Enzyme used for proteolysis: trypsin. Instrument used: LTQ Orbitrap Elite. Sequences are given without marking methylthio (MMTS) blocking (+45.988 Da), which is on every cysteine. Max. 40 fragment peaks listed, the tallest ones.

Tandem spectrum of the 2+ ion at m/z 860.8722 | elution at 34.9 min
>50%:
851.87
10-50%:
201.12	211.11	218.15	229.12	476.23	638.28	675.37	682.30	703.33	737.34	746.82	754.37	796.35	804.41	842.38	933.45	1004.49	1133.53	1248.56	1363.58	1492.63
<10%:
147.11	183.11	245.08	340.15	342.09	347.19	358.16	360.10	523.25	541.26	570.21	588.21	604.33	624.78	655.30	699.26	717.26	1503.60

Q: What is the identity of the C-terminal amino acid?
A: The residue is lysine (K).

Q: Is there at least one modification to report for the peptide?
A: No.

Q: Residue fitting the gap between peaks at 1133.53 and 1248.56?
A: The spacing of 115.03 matches aspartate (D), whose residue mass is 115.03.

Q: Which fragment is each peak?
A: y(1) +K 147.11 | y(2) +A 218.15 | y(3) +E 347.19 | y(4) +E 476.23 | y(5) +K 604.33 | y(6) +A 675.37 | y(7) +E 804.41 | y(8) +E 933.45 | y(9) +A 1004.49 | y(10) +E 1133.53 | y(11) +D 1248.56 | y(11)^2 624.78 | y(12) +D 1363.58 | y(12)^2 682.30 | y(13) +E 1492.63 | y(13)^2 746.82 | y(14)^2 +V 796.35 | b(2) +EV 229.12 | b(3) +E 358.16 | b(5) +DD 588.21 | b(6) +E 717.26 | b(13) 1503.60 | b(2)-18 211.11 | b(3)-18 340.15 | a(2) 201.12 | p-18^2 851.87 | int. ED 245.08 | int. EDD-18 342.09 | int. EDD 360.10

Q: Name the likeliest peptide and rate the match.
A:
1. EVEDDEAEEAKEEAK (99%)

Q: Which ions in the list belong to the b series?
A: b2, b3, b5, b6 and b13.

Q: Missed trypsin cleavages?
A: Yes; the enzyme missed 1, after K11.

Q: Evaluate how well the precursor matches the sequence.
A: The calculated m/z comes out at 860.8734, for an error of -1.4 ppm.